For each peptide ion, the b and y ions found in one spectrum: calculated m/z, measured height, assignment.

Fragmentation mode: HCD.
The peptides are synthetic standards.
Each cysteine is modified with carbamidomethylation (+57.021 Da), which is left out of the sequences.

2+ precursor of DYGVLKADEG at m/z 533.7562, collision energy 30
205.082 <5> <y(2)>
260.124 <41> <y(5)++>
279.098 <63> <b(2)>
320.109 <2> <y(3)>
336.119 <87> <b(3)>
391.146 <3> <y(4)>
435.187 <13> <b(4)>
476.243 <3> <y(9)++>
519.241 <39> <y(5)>
548.271 <4> <b(5)>
632.325 <88> <y(6)>
731.393 <17> <y(7)>
747.404 <4> <b(7)>
788.415 <100> <y(8)>
862.430 <8> <b(8)>

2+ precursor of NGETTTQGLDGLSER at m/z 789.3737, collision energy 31
172.072 <39> <b(2)>
175.119 <17> <y(1)>
301.114 <56> <b(3)>
304.162 <6> <y(2)>
391.194 <18> <y(3)>
402.162 <16> <b(4)>
487.749 <1> <y(9)++>
503.210 <4> <b(5)>
504.278 <7> <y(4)>
538.273 <4> <y(10)++>
561.299 <89> <y(5)>
604.257 <2> <b(6)>
639.320 <1> <y(12)++>
676.326 <89> <y(6)>
732.316 <3> <b(7)>
846.432 <100> <y(8)>
974.490 <42> <y(9)>
1075.538 <50> <y(10)>
1176.585 <39> <y(11)>
1277.633 <35> <y(12)>
1406.676 <2> <y(13)>

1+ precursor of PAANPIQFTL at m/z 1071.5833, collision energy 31
169.097 <9> <b(2)>
240.134 <14> <b(3)>
354.177 <100> <b(4)>
451.230 <47> <b(5)>
564.314 <51> <b(6)>
692.373 <32> <b(7)>
718.413 <50> <y(6)>
839.441 <23> <b(8)>

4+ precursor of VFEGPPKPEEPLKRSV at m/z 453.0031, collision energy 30
118.086 <2> <y(1)>
247.144 <16> <b(2)>
350.229 <59> <y(6)++>
352.201 <4> <y(9)+++>
361.219 <6> <y(3)>
414.751 <15> <y(7)++>
427.250 <3> <y(11)+++>
433.208 <3> <b(4)>
459.601 <42> <y(12)+++>
478.609 <64> <y(13)+++>
479.272 <26> <y(8)++>
483.598 <2> <b(13)+++>
489.314 <19> <y(4)>
491.256 <3> <b(9)++>
521.623 <54> <y(14)+++>
527.798 <58> <y(9)++>
564.642 <2> <b(15)+++>
570.646 <100> <y(15)+++>
591.846 <12> <y(10)++>
602.398 <12> <y(5)>
640.372 <51> <y(11)++>
688.898 <34> <y(12)++>
699.451 <33> <y(6)>
717.409 <100> <y(13)++>
781.930 <19> <y(14)++>
828.494 <5> <y(7)>
957.536 <2> <y(8)>
1054.589 <26> <y(9)>
1182.684 <2> <y(10)>
1279.737 <4> <y(11)>

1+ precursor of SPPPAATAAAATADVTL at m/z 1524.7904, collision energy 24
622.320 <5> <b(7)>
693.357 <12> <b(8)>
764.394 <18> <b(9)>
835.431 <30> <b(10)>
906.468 <38> <b(11)>
1007.516 <22> <b(12)>
1078.553 <31> <b(13)>
1193.580 <39> <b(14)>
1243.653 <3> <y(14)>
1292.648 <100> <b(15)>
1340.706 <67> <y(15)>
1393.696 <40> <b(16)>
1437.758 <6> <y(16)>

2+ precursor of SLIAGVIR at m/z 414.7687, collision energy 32
175.119 <12> <y(1)>
201.123 <32> <b(2)>
288.203 <2> <y(2)>
314.207 <5> <b(3)>
387.271 <3> <y(3)>
444.293 <45> <y(4)>
515.330 <100> <y(5)>
628.414 <80> <y(6)>

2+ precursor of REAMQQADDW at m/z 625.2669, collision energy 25
205.097 <57> <y(1)>
286.151 <3> <b(2)>
308.647 <5> <b(5)++>
320.124 <49> <y(2)>
357.188 <7> <b(3)>
372.677 <11> <b(6)++>
408.195 <10> <b(7)++>
435.151 <10> <y(3)>
465.709 <3> <b(8)++>
488.229 <27> <b(4)>
506.188 <12> <y(4)>
523.222 <7> <b(9)++>
616.287 <62> <b(5)>
634.247 <9> <y(5)>
744.346 <48> <b(6)>
762.305 <5> <y(6)>
815.383 <42> <b(7)>
930.410 <60> <b(8)>
1045.437 <100> <b(9)>

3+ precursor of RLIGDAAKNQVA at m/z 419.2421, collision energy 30
189.123 <5> <y(2)>
220.653 <2> <b(4)++>
270.192 <23> <b(2)>
278.166 <2> <b(5)++>
383.277 <27> <b(3)>
413.251 <6> <b(8)++>
440.298 <20> <b(4)>
470.272 <47> <b(9)++>
534.301 <58> <b(10)++>
555.325 <89> <b(5)>
559.320 <10> <y(5)>
583.836 <3> <b(11)++>
626.362 <34> <b(6)>
630.357 <4> <y(6)>
697.399 <100> <b(7)>
825.494 <24> <b(8)>
939.537 <3> <b(9)>

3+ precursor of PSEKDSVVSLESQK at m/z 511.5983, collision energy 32
147.113 <12> <y(1)>
185.092 <8> <b(2)>
275.171 <4> <y(2)>
279.132 <4> <b(5)++>
302.669 <4> <y(5)++>
314.135 <3> <b(3)>
322.648 <3> <b(6)++>
346.185 <3> <y(6)++>
362.203 <21> <y(3)>
372.182 <10> <b(7)++>
395.719 <2> <y(7)++>
421.716 <2> <b(8)++>
442.230 <7> <b(4)>
465.232 <2> <b(9)++>
491.246 <31> <y(4)>
521.774 <1> <b(10)++>
557.257 <9> <b(5)>
586.296 <2> <b(11)++>
604.330 <23> <y(5)>
610.330 <4> <y(11)++>
644.289 <9> <b(6)>
674.851 <1> <y(12)++>
691.362 <100> <y(6)>
718.367 <12> <y(13)++>
743.357 <33> <b(7)>
790.430 <40> <y(7)>
842.425 <7> <b(8)>
889.499 <3> <y(8)>
929.457 <3> <b(9)>
976.531 <3> <y(9)>
1091.558 <2> <y(10)>

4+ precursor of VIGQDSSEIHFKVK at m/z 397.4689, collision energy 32
147.113 <94> <y(1)>
213.160 <96> <b(2)>
246.181 <43> <y(2)>
270.181 <22> <b(3)>
329.705 <57> <y(5)++>
374.276 <33> <y(3)>
386.247 <35> <y(6)++>
398.240 <39> <b(4)>
450.769 <17> <y(7)++>
494.285 <100> <y(8)++>
513.267 <22> <b(5)>
521.345 <81> <y(4)>
537.801 <26> <y(9)++>
595.314 <15> <y(10)++>
658.404 <80> <y(5)>
687.854 <6> <y(12)++>
771.488 <28> <y(6)>
900.530 <6> <y(7)>